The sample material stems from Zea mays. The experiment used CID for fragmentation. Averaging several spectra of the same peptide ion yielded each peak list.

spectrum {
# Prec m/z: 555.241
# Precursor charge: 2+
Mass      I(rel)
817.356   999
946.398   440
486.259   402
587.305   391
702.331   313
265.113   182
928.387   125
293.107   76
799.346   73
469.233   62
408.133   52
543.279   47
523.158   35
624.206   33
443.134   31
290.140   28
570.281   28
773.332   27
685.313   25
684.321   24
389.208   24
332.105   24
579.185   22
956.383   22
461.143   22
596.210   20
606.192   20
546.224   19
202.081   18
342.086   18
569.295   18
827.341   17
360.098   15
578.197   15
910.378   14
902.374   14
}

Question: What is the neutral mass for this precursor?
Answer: It comes to 1108.467 Da, via (m/z − 1.00728) × 2.

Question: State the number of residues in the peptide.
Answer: 9 residues long.

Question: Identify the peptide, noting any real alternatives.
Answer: YEDDTPVDR
Match confidence: 99%

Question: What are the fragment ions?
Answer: 817.356 [y7], 946.398 [y8], 486.259 [y4], 587.305 [y5], 702.331 [y6], 265.113 [a2], 928.387 [y8-H2O], 293.107 [b2], 799.346 [y7-H2O], 469.233 [y4-NH3], 408.133 [b3], 523.158 [b4], 624.206 [b5], 290.140 [y2], 570.281 [y5-NH3], 684.321 [y6-H2O], 389.208 [y3], 332.105 [internal-DDT], 461.143 [internal-EDDT], 596.210 [a5], 606.192 [b5-H2O], 546.224 [precursor-H2O++], 342.086 [internal-EDD-H2O], 569.295 [y5-H2O], 360.098 [internal-EDD]

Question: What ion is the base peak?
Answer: Assignment for m/z 817.356: y7, i.e. the last 7 residues (DDTPVDR), charge 1+.

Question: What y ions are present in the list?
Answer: y2, y3, y4, y5, y6, y7 and y8.

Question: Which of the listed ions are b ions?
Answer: b2, b3, b4 and b5.